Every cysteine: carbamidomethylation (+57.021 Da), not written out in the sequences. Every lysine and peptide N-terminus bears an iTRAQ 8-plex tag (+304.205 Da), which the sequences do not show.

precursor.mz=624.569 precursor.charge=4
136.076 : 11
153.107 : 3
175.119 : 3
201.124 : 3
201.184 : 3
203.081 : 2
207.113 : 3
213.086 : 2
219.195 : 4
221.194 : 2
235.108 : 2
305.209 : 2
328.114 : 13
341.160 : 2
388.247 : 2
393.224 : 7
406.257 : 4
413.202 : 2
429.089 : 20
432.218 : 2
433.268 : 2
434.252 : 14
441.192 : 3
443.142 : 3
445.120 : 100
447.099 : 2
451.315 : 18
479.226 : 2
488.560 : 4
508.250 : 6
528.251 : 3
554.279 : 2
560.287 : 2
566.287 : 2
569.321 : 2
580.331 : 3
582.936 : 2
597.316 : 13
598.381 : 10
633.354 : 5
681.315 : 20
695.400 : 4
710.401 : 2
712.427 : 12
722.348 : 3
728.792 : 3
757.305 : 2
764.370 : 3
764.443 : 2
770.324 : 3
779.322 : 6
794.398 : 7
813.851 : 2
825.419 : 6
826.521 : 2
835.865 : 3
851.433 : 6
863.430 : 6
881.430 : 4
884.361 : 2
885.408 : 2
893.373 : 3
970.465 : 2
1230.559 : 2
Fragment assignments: tag ion (305.209); int DPD (328.114); b1 (406.257); int PDDL (441.192); int DPDD (443.142); y1 (451.315); int PDDLL (554.279); b2 (566.287); y2 (598.381); y8++ (633.354); b3 (681.315); y3-NH3 (695.400); y3 (712.427); b4 (794.398); y12++ (851.433); b5-H2O (863.430); b5 (881.430); b8 (1230.559)
Sequences that fit:
1. TCDISFSDPDDLLNFK (very high, 99%)
Mods: only the fixed ones; Formula: C96[13C]14H171N25[15N]2O36S; Calculated monoisotopic mass: 2494.2511 Da; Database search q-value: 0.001; Observed mass: 2494.247 Da

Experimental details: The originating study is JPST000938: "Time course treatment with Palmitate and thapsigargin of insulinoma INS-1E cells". The sample analysed here came from Rattus rattus. Sample details: material: INS-1E insulinoma cells; strain: INS-1E. Protein digestion was performed with trypsin. MS instrument: LTQ Orbitrap Velos | fragmentation: HCD.